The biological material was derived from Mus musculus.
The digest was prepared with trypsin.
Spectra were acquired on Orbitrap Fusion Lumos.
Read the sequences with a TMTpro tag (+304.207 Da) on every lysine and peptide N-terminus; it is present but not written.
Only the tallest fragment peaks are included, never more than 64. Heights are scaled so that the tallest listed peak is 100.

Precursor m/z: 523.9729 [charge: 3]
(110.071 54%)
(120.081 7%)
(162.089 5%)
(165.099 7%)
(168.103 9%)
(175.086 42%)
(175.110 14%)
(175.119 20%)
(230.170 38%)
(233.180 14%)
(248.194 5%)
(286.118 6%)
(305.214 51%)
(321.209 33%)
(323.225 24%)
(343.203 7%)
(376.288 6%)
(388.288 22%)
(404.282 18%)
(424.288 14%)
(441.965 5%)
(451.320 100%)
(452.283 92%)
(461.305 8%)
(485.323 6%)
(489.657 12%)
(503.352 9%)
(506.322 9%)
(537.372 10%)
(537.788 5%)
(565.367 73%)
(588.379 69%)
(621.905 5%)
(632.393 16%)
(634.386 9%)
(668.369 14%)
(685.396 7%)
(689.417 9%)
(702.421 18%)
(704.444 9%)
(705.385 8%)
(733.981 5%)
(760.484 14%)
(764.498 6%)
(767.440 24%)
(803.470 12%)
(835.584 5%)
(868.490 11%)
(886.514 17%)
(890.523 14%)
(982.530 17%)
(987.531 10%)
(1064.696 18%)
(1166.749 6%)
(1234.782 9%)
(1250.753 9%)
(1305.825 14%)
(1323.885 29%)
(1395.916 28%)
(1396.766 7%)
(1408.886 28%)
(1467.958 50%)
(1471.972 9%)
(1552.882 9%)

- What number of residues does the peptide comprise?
  7 residues long.

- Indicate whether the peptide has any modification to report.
  Yes, oxidation on W3.

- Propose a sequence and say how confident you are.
  FIW(+15.99)TNHK, 90%

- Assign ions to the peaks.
  451.320: y(1), 452.283: b(1), 565.367: b(2), 588.379: y(2), 110.071: Imm-H, 305.214: intact tag, 767.440: b(3), 702.421: y(3), 982.530: b(5), 424.288: a(1), 803.470: y(4), 868.490: b(4), 537.372: a(2), 987.531: y(5)-H2O, 120.081: Imm-F, 685.396: y(3)-NH3, 343.203: y(3)-NH3²⁺